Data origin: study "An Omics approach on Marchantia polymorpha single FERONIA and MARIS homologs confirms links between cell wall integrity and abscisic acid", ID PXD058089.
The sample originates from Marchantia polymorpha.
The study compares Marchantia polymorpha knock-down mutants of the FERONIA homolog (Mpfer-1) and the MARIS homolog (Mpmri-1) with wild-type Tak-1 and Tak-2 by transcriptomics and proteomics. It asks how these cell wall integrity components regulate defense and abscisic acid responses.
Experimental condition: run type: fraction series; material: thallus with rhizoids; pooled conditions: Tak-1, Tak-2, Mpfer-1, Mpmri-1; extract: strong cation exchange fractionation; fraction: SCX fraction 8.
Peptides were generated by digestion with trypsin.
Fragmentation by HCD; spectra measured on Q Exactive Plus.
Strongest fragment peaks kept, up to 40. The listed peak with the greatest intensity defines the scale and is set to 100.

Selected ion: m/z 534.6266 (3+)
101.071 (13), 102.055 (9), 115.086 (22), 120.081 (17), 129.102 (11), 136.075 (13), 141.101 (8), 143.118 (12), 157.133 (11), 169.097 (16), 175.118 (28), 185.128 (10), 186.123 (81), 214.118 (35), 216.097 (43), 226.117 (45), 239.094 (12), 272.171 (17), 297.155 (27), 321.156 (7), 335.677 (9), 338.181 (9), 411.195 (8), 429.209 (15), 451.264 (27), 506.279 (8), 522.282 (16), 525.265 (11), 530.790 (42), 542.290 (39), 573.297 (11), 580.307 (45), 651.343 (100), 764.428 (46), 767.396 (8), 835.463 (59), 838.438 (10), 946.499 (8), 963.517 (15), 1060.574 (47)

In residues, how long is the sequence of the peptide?
The peptide is 14 residues long.

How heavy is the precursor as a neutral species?
1600.858 Da; that is (m/z − 1.00728) times 3.

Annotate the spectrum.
[(175.118, "y1"), (338.181, "y2"), (451.264, "y3"), (580.307, "y4"), (651.343, "y5"), (764.428, "y6"), (835.463, "y7"), (963.517, "y8"), (1060.574, "y9"), (530.790, "y9^2+"), (214.118, "b2"), (429.209, "b4"), (542.290, "b5"), (767.396, "b7"), (838.438, "b8"), (321.156, "y2-NH3"), (946.499, "y8-NH3"), (522.282, "y9-NH3^2+"), (297.155, "b3-H2O"), (411.195, "b4-H2O"), (525.265, "b5-NH3"), (186.123, "a2"), (157.133, "internal AL-CO"), (185.128, "internal AL"), (216.097, "internal TN"), (226.117, "internal PQ"), (101.071, "immonium Q"), (102.055, "immonium E"), (136.075, "immonium Y")]

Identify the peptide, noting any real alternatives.
NVTNIPQALAEIYR
Certainty: 99%
Runners-up: none in contention

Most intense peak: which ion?
The m/z 651.343 peak is y5, meaning the last 5 residues (AEIYR), charge 1+.